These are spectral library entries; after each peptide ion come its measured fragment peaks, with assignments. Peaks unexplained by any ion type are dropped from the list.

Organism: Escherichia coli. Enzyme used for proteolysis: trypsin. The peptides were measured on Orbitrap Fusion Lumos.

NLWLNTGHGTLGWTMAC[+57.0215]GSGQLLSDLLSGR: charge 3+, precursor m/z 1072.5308
747.400=1.00 y7
1302.699=0.85 y13
159.092=0.75 immonium W
545.341=0.74 y5
860.483=0.71 y8
1533.765=0.67 y15
973.567=0.61 y9
1462.731=0.57 y14
200.139=0.56 a2
414.214=0.56 b3
1158.646=0.54 y11
319.173=0.39 y3
432.256=0.32 y4
660.368=0.30 y6
1245.680=0.29 y12
228.134=0.25 b2
1207.621=0.22 b11
1664.807=0.20 y16
1094.540=0.19 b10
936.466=0.16 b8
1101.625=0.16 y10
175.119=0.15 y1
1450.722=0.15 b13
302.146=0.13 y3-17
305.091=0.12 int(C[+57.0215]GS)
1422.719=0.10 a13
Estimated probability: 99%

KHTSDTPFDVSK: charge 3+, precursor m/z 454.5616
692.361=1.00 y6
595.308=0.99 y5
346.684=0.90 y6^2
234.145=0.68 y2
448.240=0.66 y4
360.155=0.59 int(PFD)
129.102=0.48 y1-18
333.213=0.38 y3
569.268=0.33 b5
670.315=0.30 b6
266.161=0.26 b2
147.113=0.26 y1
459.224=0.25 int(PFDV)
652.305=0.25 b6-18
326.656=0.25 b6-18^2
285.137=0.23 b5^2
217.133=0.18 int(PF-28)
441.173=0.15 int(HTSD)
216.134=0.14 y2-18
239.114=0.14 int(HT)
551.256=0.14 b5-18
335.661=0.13 b6^2
249.134=0.13 b2-17
367.209=0.12 b3
245.128=0.12 int(PF)
130.086=0.12 y1-17
276.132=0.12 b5-18^2
362.172=0.10 int(FDV)
187.107=0.10 int(VS)
546.255=0.09 int(PFDVS)
263.103=0.08 int(FD)
384.187=0.07 b7^2
375.182=0.07 b7-18^2
120.081=0.06 immonium F
302.135=0.06 int(DVS)
Estimated probability: 99%